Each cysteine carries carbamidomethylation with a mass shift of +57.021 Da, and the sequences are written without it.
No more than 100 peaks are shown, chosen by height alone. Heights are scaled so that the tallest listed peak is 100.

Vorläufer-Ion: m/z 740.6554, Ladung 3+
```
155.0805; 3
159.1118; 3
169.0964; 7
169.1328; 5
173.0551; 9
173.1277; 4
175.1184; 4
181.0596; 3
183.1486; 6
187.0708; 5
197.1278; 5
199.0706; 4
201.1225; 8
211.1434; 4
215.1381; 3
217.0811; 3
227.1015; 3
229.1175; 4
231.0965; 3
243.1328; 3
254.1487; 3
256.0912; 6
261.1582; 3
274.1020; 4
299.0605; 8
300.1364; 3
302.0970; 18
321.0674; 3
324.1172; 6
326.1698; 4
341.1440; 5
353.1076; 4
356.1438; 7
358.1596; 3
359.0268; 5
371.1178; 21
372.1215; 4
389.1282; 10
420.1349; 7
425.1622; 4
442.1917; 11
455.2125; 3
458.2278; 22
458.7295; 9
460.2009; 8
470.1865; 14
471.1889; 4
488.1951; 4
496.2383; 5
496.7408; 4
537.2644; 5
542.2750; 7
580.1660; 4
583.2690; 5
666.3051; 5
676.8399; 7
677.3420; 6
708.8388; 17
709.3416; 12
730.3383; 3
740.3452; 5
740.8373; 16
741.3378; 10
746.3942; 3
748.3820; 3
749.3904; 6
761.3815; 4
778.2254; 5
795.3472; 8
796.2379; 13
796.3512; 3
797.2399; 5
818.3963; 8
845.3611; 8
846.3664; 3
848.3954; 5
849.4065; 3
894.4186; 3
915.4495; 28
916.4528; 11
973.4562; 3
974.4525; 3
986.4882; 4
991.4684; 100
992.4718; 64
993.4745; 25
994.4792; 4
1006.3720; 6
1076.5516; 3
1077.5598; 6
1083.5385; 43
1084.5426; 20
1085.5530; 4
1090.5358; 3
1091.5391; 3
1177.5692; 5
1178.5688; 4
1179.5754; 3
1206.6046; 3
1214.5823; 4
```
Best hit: CCVCSEPIMPAPGQEETVR 0.99
Modifications: only the fixed ones
Formula: C89H146N26O32S4
Precursor error: -1.6 ppm
Explained intensity: 26%
Bond coverage: 11 of 18
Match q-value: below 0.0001
Protein: LIM domain containing preferred translocation partner in lipoma (LPP, A0A671UR65)
Organism: Sparus aurata
Labelled peaks: 175.1184 -> y1, 300.1364 -> internal MPA, 321.0674 -> b2, 420.1349 -> b3, 458.2278 -> y8^2, 458.7295 -> y8^2 13C, 488.1951 -> internal QEET, 542.2750 -> y10^2, 580.1660 -> b4, 761.3815 -> y6, 778.2254 -> b6-H2O, 796.2379 -> b6, 797.2399 -> b6 13C, 818.3963 -> y7, 915.4495 -> y8, 916.4528 -> y8 13C, 986.4882 -> y9, 1006.3720 -> b8, 1083.5385 -> y10, 1084.5426 -> y10 13C, 1085.5530 -> y10 13C2, 1214.5823 -> y11

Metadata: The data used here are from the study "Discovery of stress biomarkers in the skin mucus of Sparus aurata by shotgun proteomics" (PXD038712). Sample from Sparus aurata. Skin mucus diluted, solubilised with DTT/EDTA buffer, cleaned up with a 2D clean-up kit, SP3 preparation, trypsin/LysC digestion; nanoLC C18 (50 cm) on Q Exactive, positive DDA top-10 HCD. Recorded for this sample: material: skin mucus; treatment: hypoxia. Enzymatic digestion was performed using trypsin. Acquisition instrument: Q Exactive.